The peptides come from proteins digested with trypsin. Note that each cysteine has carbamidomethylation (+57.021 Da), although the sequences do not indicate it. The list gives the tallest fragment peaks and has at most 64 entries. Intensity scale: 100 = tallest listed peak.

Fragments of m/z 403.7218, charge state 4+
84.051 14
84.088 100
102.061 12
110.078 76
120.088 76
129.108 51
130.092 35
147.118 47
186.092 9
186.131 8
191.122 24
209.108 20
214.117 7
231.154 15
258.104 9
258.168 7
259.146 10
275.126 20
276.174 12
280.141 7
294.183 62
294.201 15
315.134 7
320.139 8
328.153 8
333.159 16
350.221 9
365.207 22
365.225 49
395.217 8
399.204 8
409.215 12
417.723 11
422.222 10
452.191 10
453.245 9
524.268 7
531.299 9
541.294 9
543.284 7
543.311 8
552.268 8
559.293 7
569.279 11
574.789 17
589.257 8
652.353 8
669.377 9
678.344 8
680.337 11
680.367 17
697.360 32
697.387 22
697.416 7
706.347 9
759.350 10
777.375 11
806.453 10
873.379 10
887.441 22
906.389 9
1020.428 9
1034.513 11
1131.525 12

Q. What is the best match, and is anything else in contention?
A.
  KFGQVHHAENVAFK, probability 0.99

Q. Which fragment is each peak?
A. 294.183 [y2], 365.225 [y3], 276.174 [b2], 697.387 [b6], 417.723 [b7²⁺], 453.245 [b8²⁺], 1034.513 [b9], 574.789 [b10²⁺], 259.146 [b2-NH3], 680.367 [b6-NH3], 409.215 [b7-NH3²⁺], 1131.525 [b10-NH3], 315.134 [int. AEN], 333.159 [int. FGQ], 452.191 [int. HAEN]

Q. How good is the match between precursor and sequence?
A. From the calculated m/z, 403.7152, an error of +16.3 ppm follows.